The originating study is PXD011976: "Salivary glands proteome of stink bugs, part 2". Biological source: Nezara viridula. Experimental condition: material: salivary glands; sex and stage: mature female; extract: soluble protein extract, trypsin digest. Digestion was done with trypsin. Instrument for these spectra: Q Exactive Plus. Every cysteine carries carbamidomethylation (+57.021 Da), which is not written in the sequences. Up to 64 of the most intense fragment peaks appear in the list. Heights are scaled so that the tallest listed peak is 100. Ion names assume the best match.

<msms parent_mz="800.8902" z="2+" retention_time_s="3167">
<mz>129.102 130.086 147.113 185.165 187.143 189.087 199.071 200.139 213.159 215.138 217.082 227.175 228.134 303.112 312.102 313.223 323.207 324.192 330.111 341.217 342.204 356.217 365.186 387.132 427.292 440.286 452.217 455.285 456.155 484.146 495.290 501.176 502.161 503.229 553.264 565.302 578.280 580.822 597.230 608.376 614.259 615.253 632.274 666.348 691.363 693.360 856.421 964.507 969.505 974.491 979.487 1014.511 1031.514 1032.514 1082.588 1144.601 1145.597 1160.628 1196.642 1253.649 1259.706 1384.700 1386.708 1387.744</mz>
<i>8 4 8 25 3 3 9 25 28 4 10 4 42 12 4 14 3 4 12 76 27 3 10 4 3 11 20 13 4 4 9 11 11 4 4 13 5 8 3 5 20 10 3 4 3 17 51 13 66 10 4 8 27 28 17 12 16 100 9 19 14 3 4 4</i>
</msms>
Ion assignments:
- y1-H2O, 129.102
- y1-NH3, 130.086
- y1, 147.113
- a2, 189.087
- b2-H2O, 199.071
- b2, 217.082
- int MGN, 303.112
- b3-H2O, 330.111
- int NIL, 341.217
- y3, 365.186
- b4-H2O, 387.132
- y4, 452.217
- b5-H2O, 501.176
- b5-NH3, 502.161
- y5, 565.302
- b6-H2O, 614.259
- b6, 632.274
- y6, 693.360
- y7, 856.421
- y8, 969.505
- y9, 1082.588
- y10, 1196.642
- y11, 1253.649
- y12, 1384.700
Putative peptide: ESMGNILYQLSSMK
Probability: 0.99
Modified residues: none | Chemical formula: C68H113N17O23S2 | Calculated monoisotopic mass: 1599.7637 Da | Precursor mass error: +1.4 ppm | Share of listed intensity explained: 45% | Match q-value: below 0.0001 | Protein match: H(+)-transporting two-sector ATPase (NEZAVI_LOCUS10149, A0A9P0HFF8) | Measured neutral mass: 1599.766 Da | Order taken from the database: E1-S2, S12-M13